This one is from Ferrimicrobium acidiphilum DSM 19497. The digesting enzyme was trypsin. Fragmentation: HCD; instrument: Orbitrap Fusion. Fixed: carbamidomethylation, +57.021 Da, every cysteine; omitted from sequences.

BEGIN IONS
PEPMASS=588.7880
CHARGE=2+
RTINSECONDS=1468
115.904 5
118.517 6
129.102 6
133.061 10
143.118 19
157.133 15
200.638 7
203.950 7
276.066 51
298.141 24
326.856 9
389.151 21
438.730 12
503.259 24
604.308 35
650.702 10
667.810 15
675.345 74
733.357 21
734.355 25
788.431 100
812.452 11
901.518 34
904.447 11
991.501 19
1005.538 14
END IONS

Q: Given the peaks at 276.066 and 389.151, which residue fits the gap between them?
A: The separation is 113.085, consistent with leucine or isoleucine (L/I) at residue mass 113.084.

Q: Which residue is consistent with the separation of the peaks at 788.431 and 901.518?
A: The spacing comes out at 113.087. That corresponds to leucine or isoleucine (L/I), residue mass 113.084.

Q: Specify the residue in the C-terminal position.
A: R = arginine.

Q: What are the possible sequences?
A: DCILATGSSPR (prob. 0.99)

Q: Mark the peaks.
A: 276.066 -> b2, 389.151 -> b3, 503.259 -> y5, 604.308 -> y6, 675.345 -> y7, 788.431 -> y8, 901.518 -> y9

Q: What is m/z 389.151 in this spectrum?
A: The peak at m/z 389.151 belongs to b3, i.e. the first 3 residues (DCI), charge 1+.